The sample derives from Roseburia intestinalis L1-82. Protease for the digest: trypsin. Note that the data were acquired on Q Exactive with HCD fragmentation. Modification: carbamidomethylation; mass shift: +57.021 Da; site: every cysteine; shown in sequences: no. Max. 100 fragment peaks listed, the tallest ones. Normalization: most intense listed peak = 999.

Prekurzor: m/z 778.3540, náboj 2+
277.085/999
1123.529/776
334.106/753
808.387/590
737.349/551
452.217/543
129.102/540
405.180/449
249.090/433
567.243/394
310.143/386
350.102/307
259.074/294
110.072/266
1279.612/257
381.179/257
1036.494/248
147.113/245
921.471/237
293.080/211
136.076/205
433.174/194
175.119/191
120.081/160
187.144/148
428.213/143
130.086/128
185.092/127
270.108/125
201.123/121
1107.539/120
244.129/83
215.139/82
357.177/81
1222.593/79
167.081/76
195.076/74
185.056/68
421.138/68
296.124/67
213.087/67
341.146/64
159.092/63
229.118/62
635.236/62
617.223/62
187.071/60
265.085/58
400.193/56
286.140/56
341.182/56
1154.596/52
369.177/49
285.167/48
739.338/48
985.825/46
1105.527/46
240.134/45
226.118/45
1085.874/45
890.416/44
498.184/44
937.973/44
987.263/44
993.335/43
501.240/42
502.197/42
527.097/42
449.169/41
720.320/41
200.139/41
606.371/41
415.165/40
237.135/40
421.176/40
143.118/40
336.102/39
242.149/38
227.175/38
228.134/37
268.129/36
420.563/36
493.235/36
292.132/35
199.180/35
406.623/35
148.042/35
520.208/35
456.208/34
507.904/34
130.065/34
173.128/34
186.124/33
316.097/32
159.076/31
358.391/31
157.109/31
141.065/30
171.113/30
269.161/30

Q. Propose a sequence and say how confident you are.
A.
1. M(ox)EGVSDIAGIDAAM(diox)K (fairly confident)

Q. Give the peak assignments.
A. y1 = 147.11; y2 = 310.14; y3 = 381.18; y4 = 452.22; y5 = 567.24; y7 = 737.35; y7++ = 369.18; y8 = 808.39; y9 = 921.47; y10 = 1036.49; y11 = 1123.53; y12 = 1222.59; y13 = 1279.61; b2 = 277.09; b3 = 334.11; b4 = 433.17; b5 = 520.21; b6 = 635.24; y1-H2O = 129.10; y1-NH3 = 130.09; y2-H2O = 292.13; y7-NH3 = 720.32; y11-H2O = 1105.53; b2-CH4SO = 213.09; b2-H2O = 259.07; b3-CH4SO = 270.11; b3-H2O = 316.10; b4-H2O = 415.17; b5-CH4SO = 456.21; b5-H2O = 502.20; b6-H2O = 617.22; a2 = 249.09; a4 = 405.18; int. GI-CO = 143.12; int. EG-CO = 159.08; int. GI = 171.11; int. EG = 187.07; int. DI-CO = 201.12; int. GVS-H2O = 226.12; int. DI = 229.12; int. IAG = 242.15; int. GVS = 244.13; int. EGV-H2O = 268.13; int. EGV = 286.14; int. DIAG = 357.18; int. DAAM(diox) = 421.14

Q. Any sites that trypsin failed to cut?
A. Zero missed sites.

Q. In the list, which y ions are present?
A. y1, y2, y3, y4, y5, y7, y8, y9, y10, y11, y12 and y13.

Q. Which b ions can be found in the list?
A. b2, b3, b4, b5 and b6.

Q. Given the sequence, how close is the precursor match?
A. Calc. m/z 778.3526, error +1.9 ppm.